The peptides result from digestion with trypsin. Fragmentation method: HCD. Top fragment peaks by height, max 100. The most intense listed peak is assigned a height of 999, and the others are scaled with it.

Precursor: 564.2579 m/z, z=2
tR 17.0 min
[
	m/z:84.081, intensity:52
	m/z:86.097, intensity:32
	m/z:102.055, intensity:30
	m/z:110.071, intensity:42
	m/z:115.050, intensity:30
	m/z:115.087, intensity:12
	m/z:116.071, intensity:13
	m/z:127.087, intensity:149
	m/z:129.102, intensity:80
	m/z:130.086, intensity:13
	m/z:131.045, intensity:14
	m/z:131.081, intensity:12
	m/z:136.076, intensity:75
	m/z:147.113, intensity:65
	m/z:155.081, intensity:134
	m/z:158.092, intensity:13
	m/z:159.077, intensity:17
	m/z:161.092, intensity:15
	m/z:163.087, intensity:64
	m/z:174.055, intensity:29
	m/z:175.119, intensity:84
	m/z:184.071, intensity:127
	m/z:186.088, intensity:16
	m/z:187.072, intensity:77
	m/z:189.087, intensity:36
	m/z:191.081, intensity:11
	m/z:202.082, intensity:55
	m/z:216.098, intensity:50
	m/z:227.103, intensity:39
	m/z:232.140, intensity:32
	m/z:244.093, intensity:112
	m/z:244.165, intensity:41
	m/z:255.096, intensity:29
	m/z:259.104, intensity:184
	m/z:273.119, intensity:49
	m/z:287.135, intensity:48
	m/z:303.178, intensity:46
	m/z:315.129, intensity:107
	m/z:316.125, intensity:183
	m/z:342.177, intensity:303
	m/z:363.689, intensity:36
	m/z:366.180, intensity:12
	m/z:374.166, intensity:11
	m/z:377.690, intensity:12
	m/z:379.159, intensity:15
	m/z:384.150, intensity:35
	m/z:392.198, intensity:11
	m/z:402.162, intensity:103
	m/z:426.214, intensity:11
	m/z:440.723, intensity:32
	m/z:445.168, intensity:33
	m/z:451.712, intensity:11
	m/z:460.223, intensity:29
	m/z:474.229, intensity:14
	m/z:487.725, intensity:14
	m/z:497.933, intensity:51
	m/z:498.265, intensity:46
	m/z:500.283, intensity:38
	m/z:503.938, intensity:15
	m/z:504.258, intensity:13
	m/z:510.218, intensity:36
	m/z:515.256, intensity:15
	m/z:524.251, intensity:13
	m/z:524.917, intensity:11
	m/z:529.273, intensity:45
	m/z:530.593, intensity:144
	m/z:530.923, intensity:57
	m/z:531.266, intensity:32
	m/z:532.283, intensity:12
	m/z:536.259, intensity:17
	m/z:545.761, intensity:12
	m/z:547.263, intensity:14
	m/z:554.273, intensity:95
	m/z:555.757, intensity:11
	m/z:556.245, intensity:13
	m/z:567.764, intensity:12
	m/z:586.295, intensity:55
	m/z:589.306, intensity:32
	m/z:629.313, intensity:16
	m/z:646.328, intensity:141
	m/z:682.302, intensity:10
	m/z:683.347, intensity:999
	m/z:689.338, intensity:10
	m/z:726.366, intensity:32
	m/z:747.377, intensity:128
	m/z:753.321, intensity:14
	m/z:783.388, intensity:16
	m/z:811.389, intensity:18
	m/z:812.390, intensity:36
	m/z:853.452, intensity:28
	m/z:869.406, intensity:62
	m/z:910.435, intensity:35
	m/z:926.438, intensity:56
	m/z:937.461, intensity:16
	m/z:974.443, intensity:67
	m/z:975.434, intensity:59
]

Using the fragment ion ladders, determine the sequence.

Neutral mass 1126.501 Da (precursor m/z 564.2579, 2+).

From a start of water plus a proton (19.018), the y ions read from the C-terminal end:
y1 175.119: +156.101 = R
y2 232.140: +57.021 = G
y3 303.178: +71.038 = A
y5 529.273: +226.095 = perhaps E + P (order unknown)
y6 586.295: +57.022 = G
y7 683.347: +97.052 = P
y8 812.390: +129.043 = E
y9 869.406: +57.016 = G
y10 926.438: +57.032 = G
Whole peptide (MH+) minus the last y ion: 201.07 = perhaps N + S (order unknown)

b ladder, read from the N-terminal end, beginning with a proton (1.007):
b1 131.045: +130.038 = S with the terminal +43.01
b2 202.082: +71.037 = A
b3 259.104: +57.022 = G
b4 316.125: +57.021 = G
b5 445.168: +129.043 = E

That gives (+43.01)-SAGGEPG<gap 226.095>AGR; these steps do not settle the rest.

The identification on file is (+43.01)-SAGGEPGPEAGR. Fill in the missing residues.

PE accounts for the 226.095 gap (calc. 226.095).
The whole peptide comes to 1126.500 Da, against 1126.501 measured.

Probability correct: 0.99
Peaks accounted for: 102.055 immonium E | 115.050 int GG | 127.087 int PG-28 | 131.045 b1 | 155.081 int PG | 158.092 y1-17 | 159.077 int GE-28 | 175.119 y1 | 184.071 b2-18 | 186.088 int AGG | 187.072 int GE | 202.082 b2 | 227.103 int EP | 232.140 y2 | 244.093 int GGE | 259.104 b3 | 303.178 y3 | 315.129 int AGGE | 316.125 b4 | 342.177 y7^2 | 445.168 b5 | 529.273 y5 | 586.295 y6 | 683.347 y7 | 812.390 y8 | 869.406 y9 | 926.438 y10